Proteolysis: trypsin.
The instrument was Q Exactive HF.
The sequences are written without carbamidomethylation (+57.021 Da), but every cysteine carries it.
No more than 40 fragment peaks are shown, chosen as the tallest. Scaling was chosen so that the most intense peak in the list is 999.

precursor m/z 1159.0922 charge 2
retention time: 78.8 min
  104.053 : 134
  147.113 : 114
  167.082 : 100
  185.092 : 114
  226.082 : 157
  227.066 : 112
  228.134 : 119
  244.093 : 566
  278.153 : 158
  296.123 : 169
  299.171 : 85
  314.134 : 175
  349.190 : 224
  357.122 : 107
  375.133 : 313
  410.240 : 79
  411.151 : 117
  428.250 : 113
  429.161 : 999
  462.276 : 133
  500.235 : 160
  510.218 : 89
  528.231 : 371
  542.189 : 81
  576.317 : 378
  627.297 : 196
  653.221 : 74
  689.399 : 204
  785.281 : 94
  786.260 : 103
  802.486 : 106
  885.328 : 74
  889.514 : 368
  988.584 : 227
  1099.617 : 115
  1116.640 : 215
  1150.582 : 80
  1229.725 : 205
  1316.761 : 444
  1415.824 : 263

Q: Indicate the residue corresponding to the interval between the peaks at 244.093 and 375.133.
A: It works out to 131.040, which fits methionine (M) (residue mass 131.040).

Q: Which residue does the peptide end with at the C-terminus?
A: The residue is lysine (K).

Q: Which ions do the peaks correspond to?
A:
147.11 y1 +K
278.15 y2 +M
349.19 y3 +A
462.28 y4 +L
576.32 y5 +N
689.40 y6 +I
802.49 y7 +L
889.51 y8 +S
988.58 y9 +V
1116.64 y10 +Q
1229.73 y11 +L
1316.76 y12 +S
1415.82 y13 +V
244.09 b2 +QD
375.13 b3 +M
1099.62 y10-NH3
226.08 b2-H2O
227.07 b2-NH3
357.12 b3-H2O
542.19 b5-NH3
785.28 b7-H2O
786.26 b7-NH3
885.33 b8-NH3
1150.58 p-NH3²⁺
167.08 int PS-H2O
185.09 int PS
228.13 int QV
296.12 int PSE-H2O
299.17 int NLA
314.13 int PSE
428.25 int VSLQ
429.16 int PSED
528.23 int PSEDV
627.30 int PSEDVV
104.05 immonium M

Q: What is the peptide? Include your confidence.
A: QDMPSEDVVSLQVSLINLAMK [99%]

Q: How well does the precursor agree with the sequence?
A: That is an error of -0.3 ppm, since the calculated m/z is 1159.0925.

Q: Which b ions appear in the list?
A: b2 and b3.

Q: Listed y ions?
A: y1, y2, y3, y4, y5, y6, y7, y8, y9, y10, y11, y12 and y13.

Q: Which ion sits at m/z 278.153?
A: m/z 278.153, ion y2, the last 2 residues (MK), charge 1+.